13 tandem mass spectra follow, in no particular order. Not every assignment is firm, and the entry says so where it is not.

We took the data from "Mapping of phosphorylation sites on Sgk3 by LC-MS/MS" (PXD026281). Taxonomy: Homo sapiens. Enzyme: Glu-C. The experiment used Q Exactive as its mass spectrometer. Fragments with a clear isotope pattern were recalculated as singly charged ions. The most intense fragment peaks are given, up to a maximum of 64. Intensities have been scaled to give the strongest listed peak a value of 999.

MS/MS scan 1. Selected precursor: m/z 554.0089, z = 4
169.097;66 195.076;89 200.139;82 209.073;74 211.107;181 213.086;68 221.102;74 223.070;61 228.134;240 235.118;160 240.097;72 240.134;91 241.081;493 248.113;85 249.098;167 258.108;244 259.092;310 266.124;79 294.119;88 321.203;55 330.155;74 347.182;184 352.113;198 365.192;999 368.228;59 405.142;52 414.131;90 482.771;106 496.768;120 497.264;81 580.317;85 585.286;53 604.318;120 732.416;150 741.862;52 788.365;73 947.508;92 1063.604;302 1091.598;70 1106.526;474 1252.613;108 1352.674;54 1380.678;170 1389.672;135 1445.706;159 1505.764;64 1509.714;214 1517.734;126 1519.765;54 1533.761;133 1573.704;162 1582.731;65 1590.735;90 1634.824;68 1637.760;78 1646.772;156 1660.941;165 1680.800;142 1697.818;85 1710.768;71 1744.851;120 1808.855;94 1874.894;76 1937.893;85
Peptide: VQHPAAKM(ox)IVMASHM(diox)QEQE [45%]; or VQHPAAKM(ox)IVM(diox)ASHMQEQE [40%]
Assignments for the first candidate: a2 at 200.14, b2-NH3 at 211.11, b2 at 228.13, internal-PAA at 240.13, y2-H2O at 258.11, y2-NH3 at 259.09, b3-H2O at 347.18, b3 at 365.19, internal-PAAK at 368.23, b9++ at 496.77, b6 at 604.32, b7 at 732.42, a10 at 1063.60, b10 at 1091.60, b15 at 1680.80, b16-CH4SO at 1744.85, b16 at 1808.86, b17 at 1937.89

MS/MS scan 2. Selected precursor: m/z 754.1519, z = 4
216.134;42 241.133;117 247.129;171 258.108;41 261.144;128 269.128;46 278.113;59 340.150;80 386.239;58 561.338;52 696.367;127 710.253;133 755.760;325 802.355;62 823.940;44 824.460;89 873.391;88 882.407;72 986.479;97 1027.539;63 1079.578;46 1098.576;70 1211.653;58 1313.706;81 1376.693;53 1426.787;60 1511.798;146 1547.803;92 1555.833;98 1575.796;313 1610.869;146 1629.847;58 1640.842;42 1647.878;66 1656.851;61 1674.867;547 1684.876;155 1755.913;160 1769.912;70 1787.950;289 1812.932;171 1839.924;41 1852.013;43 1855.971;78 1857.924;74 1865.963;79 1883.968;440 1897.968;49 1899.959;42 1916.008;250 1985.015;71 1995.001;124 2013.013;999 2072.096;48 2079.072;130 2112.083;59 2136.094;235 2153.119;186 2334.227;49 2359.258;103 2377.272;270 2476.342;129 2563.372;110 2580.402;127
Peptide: no peptide assigned

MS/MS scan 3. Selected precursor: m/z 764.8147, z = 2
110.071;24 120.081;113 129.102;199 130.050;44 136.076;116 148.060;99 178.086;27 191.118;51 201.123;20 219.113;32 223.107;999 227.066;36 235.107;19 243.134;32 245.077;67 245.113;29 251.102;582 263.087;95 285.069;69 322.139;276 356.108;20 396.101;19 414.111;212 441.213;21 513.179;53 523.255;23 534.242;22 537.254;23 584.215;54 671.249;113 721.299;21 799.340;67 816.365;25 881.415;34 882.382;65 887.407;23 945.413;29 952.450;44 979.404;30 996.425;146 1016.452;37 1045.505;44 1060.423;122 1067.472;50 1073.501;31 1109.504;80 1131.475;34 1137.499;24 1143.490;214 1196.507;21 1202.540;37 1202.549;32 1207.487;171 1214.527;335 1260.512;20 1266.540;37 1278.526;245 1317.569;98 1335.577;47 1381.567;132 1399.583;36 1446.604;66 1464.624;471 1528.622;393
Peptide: SYAFNM(ox)KSAVEDE with a sodium ion in place of a proton (+21.982 Da); the site is not settled [90%]
Assignments: immonium F at 120.08, y1-H2O at 130.05, immonium Y at 136.08, y1 at 148.06, internal-AF-CO at 191.12, internal-AF at 219.11, a2 at 223.11, internal-YA at 235.11, y2-H2O at 245.08, b2 at 251.10, y2 at 263.09, b3 at 322.14, y3-H2O at 396.10, y3 at 414.11, y4 at 513.18, y5 at 584.22, y6 at 671.25, y12++ at 721.30, y7 at 799.34, b8-CH4SO at 881.42, y8-CH4SO at 882.38, b8 at 945.41, b9-CH4SO at 952.45, y9-CH4SO at 996.43, b9 at 1016.45, y9 at 1060.42, y10-CH4SO at 1143.49, b11-CH4SO at 1202.54, y10 at 1207.49, y11-CH4SO at 1214.53, y11-H2O at 1260.51, b11 at 1266.54, y11 at 1278.53, b12-CH4SO at 1317.57, b12 at 1381.57, p at 1528.62

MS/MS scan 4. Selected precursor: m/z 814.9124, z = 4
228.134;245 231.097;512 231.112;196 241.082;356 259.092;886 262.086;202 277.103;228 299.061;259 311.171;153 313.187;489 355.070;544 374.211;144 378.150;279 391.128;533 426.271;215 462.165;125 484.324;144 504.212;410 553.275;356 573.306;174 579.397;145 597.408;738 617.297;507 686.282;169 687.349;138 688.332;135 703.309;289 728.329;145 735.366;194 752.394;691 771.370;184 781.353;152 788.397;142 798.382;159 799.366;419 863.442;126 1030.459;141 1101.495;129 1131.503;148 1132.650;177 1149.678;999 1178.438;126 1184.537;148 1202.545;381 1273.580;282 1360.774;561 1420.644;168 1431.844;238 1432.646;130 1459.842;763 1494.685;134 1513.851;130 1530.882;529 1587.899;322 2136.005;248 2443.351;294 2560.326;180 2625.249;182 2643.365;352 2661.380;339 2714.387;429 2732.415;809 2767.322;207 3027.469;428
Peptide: VQKKIPPPFNPNVAGPDDIRNFDTAFTEE [90%]
Assignments: b2 at 228.13, internal-TE at 231.10, y2-H2O at 259.09, y2 at 277.10, internal-PNV at 311.17, y3 at 378.15, b4 at 484.32, internal-PPPFN at 553.28, b5-H2O at 579.40, b5 at 597.41, b10-NH3 at 1132.65, b10 at 1149.68, y23-NH3++ at 1273.58, b12 at 1360.77, a13 at 1431.84, b13 at 1459.84, b14-NH3 at 1513.85, b14 at 1530.88, b15 at 1587.90, b23 at 2560.33, b24-H2O at 2643.37, b24 at 2661.38, b25-H2O at 2714.39, b25 at 2732.42

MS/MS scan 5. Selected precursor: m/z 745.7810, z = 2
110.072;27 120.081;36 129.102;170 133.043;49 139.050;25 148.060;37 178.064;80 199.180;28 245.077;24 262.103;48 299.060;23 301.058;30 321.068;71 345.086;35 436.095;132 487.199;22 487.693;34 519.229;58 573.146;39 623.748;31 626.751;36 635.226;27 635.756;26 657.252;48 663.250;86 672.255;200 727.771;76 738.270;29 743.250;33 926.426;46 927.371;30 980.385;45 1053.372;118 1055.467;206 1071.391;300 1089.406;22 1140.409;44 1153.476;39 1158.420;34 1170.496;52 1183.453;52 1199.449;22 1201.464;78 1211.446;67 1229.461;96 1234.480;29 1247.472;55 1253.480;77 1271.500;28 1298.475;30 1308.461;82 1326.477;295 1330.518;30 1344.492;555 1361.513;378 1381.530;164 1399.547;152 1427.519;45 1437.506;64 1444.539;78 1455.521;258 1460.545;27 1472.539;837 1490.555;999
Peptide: C(cam)C(cam)DKALGLDSANE with a calcium ion in place of two protons (+37.947 Da); the site is not settled [90%]
Assignments: a1 at 133.04, y1 at 148.06, y2-NH3 at 245.08, y2 at 262.10, b2 at 321.07, b3 at 436.10, y10-H2O++ at 519.23, y5 at 573.15, b5 at 635.23, y12-NH3++ at 657.25, b12-H2O++ at 663.25, b12++ at 672.26, y7 at 743.25, y9 at 927.37, b9-H2O at 1053.37, y10 at 1055.47, b9 at 1071.39, b10-H2O at 1140.41, y11-NH3 at 1153.48, b10 at 1158.42, y11 at 1170.50, a11 at 1201.46, b11-H2O at 1211.45, b11 at 1229.46, b12-NH3 at 1326.48, y12 at 1330.52, p at 1490.56

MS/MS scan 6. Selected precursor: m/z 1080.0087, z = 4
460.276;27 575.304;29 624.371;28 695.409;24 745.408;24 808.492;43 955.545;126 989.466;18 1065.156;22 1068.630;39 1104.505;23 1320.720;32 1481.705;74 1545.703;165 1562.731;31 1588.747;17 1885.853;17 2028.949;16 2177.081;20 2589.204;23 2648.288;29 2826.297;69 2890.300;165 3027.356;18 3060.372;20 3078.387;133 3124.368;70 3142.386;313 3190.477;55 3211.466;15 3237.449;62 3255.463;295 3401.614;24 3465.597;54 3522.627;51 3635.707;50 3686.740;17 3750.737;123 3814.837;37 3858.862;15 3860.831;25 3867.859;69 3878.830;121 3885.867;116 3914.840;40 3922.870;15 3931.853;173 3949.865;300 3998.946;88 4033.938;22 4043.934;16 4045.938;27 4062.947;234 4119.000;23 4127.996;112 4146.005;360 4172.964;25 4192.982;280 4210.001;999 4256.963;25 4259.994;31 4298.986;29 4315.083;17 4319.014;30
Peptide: IHLEGRC(cam)GGRM(diox)FDC(cam)RDVAFTVGEGEDHDIPIGIDKALE [30%]
Assignments: y4 at 460.28, y5 at 575.30, y7 at 745.41, y9 at 955.55, y10 at 1068.63, y12 at 1320.72, b36++ at 2028.95

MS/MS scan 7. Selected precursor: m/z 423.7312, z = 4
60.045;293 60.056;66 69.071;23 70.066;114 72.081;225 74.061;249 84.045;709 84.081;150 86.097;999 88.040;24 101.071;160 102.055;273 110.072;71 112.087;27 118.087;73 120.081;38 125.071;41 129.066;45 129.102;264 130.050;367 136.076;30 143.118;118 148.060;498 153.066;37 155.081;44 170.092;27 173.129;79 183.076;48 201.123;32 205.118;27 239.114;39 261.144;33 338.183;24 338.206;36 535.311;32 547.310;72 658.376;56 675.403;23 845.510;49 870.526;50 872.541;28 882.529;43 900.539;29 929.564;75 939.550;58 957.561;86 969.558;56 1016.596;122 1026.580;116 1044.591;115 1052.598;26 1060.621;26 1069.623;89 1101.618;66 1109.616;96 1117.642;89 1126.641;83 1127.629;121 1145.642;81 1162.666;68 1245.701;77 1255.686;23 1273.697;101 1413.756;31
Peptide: RAK(cam)RTLSSSTQASIE [35%]; or RAK(cam)RTLSSSTQASLE [35%]
Assignments for the first candidate: immonium S at 60.05, immonium T at 74.06, immonium E-H2O at 84.05, immonium L/I at 86.10, immonium Q at 101.07, immonium E at 102.06, immonium R-NH3 at 112.09, y1-H2O at 130.05, y1 at 148.06, y2 at 261.14, b7 at 870.53, a8 at 929.56, b8-H2O at 939.55, b8 at 957.56, a9 at 1016.60, b9-H2O at 1026.58, b9 at 1044.59, a10 at 1117.64, b10-H2O at 1127.63, b10 at 1145.64, a11 at 1245.70, b11-H2O at 1255.69, b11 at 1273.70, b13-H2O at 1413.76

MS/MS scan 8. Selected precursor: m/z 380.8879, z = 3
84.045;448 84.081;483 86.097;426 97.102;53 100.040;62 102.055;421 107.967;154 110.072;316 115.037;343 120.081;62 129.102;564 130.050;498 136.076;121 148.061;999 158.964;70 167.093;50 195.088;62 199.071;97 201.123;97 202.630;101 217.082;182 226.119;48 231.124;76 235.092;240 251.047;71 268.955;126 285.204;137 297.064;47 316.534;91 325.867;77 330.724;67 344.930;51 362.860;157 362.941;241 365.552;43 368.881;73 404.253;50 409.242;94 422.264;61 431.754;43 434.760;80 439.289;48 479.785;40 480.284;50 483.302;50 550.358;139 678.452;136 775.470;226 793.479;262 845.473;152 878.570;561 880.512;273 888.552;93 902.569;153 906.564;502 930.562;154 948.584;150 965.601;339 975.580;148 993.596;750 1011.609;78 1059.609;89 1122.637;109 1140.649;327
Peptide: RKHKKDISE [99%]
Assignments: immonium E-H2O at 84.05, immonium K-NH3 at 84.08, immonium L/I at 86.10, immonium E at 102.06, immonium H at 110.07, y1-H2O at 130.05, y1 at 148.06, internal-IS at 201.12, b3-H2O++ at 202.63, y2-H2O at 217.08, y2 at 235.09, b2 at 285.20, b5-H2O++ at 330.72, b3-H2O at 404.25, b3 at 422.26, b4 at 550.36, b5 at 678.45, b6-H2O at 775.47, b6 at 793.48, a7 at 878.57, b7-H2O at 888.55, b7 at 906.56, a8 at 965.60, b8-H2O at 975.58, b8 at 993.60, p at 1140.65

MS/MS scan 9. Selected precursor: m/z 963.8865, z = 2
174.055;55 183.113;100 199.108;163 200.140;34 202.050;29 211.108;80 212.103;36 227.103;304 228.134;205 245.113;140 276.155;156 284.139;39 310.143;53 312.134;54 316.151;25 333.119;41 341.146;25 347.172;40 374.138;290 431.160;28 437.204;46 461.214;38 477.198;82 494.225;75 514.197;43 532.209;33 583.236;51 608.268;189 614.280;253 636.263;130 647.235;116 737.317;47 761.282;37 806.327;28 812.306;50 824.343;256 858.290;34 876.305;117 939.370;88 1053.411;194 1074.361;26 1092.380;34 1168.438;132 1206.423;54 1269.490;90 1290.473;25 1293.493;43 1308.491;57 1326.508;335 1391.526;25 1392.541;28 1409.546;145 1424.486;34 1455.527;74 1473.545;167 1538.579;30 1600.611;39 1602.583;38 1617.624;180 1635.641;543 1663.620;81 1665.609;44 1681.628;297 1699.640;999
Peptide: LNPEM(ox)GTDNDSENW(diox)KE [90%]
Assignments: internal-PE-CO at 199.11, a2 at 200.14, b2-NH3 at 211.11, internal-NP at 212.10, internal-PE at 227.10, b2 at 228.13, y2 at 276.16, internal-NW(diox) at 333.12, internal-NPE at 341.15, internal-W(diox)K at 347.17, internal-PEM(ox) at 374.14, internal-PEM(ox)G at 431.16, b4-NH3 at 437.20, internal-NW(diox)K at 461.21, y3-NH3 at 477.20, y3 at 494.23, internal-PEM(ox)GT at 532.21, y4 at 608.27, internal-PEM(ox)GTD at 647.24, y5 at 737.32, y6-H2O at 806.33, y6 at 824.34, y7 at 939.37, y8 at 1053.41, y9 at 1168.44, y10 at 1269.49, y11-H2O at 1308.49, y11 at 1326.51, y12-CH4SO at 1409.55, y12-H2O at 1455.53, y12 at 1473.55, y13-CH4SO at 1538.58, y13 at 1602.58, y14-CH4SO at 1635.64, y14-H2O at 1681.63, y14 at 1699.64

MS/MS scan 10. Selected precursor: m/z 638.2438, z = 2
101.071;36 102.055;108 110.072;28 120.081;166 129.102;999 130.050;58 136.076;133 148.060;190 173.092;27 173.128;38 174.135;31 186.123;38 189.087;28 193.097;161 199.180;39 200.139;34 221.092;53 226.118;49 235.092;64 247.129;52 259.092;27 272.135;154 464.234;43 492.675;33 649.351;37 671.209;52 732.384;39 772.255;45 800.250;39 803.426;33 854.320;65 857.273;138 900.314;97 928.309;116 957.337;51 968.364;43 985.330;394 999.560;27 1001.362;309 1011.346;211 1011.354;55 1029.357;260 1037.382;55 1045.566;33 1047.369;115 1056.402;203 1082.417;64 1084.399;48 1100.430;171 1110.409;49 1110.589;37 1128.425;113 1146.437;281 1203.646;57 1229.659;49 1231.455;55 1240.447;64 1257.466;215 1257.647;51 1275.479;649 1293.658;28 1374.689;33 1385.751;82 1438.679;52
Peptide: GYSNPNEGATVE with a calcium ion in place of two protons (+37.947 Da); the site is not settled [90%]
Assignments: immonium E at 102.06, y1-H2O at 130.05, immonium Y at 136.08, y1 at 148.06, a2 at 193.10, b2 at 221.09, y2 at 247.13, a7 at 772.26, b7 at 800.25, y8 at 854.32, b8 at 857.27, a9 at 900.31, b9 at 928.31, y9 at 968.36, a10 at 1001.36, b10-H2O at 1011.35, b10 at 1029.36, y10-H2O at 1037.38, a11 at 1100.43, b11-H2O at 1110.41, b11 at 1128.43, p at 1275.48

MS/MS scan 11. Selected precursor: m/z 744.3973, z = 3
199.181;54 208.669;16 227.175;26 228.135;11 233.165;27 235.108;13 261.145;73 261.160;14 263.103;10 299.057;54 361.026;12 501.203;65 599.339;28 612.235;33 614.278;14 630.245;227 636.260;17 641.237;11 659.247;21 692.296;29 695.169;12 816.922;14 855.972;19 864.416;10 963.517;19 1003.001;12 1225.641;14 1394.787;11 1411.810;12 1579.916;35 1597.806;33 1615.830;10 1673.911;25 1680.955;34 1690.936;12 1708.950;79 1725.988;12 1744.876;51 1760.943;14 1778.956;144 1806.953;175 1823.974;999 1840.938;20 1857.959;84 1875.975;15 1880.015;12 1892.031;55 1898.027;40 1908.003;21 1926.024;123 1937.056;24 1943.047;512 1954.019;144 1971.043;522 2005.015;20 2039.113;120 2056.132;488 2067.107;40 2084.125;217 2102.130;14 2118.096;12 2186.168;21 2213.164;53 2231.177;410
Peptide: LLEKDRQNRLGAK(cam)EDFLE [65%]; or LLEKDRQNRLGAKE(cam)DFLE [10%]
Assignments for the first candidate: a2 at 199.18, b2 at 227.18, internal-FL-CO at 233.17, internal-DF-CO at 235.11, y2 at 261.15, internal-FL at 261.16, internal-DF at 263.10, b5 at 599.34, y13++ at 816.92, y16++ at 1003.00, b12 at 1394.79, b13 at 1579.92, y13-NH3 at 1615.83, a14 at 1680.96, b14-H2O at 1690.94, b14 at 1708.95, b15-NH3 at 1806.95, b15 at 1823.97, y15-H2O at 1857.96, y15 at 1875.98, a16 at 1943.05, b16-NH3 at 1954.02, b16 at 1971.04, y16 at 2005.02, a17 at 2056.13, b17-NH3 at 2067.11, b17 at 2084.13, y17 at 2118.10, p at 2231.18

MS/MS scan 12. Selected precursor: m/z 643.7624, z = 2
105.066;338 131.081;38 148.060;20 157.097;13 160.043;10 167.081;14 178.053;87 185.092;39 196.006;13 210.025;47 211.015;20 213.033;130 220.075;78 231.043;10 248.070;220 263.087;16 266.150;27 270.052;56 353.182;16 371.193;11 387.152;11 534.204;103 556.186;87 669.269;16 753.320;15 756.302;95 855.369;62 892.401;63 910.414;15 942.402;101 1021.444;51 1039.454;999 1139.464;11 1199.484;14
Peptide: no reliable match

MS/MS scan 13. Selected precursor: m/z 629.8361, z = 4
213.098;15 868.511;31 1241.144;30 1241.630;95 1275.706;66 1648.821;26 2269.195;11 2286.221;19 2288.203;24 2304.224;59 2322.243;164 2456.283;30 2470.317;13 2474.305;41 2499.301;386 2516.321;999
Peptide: ARIRQKDEEDKARFRGIFSH(cam) [35%]
Assignments: y1 at 213.10, b7 at 868.51, b10 at 1241.63, y10 at 1275.71, y13 at 1648.82, b19-H2O at 2286.22, b19 at 2304.22, p at 2516.32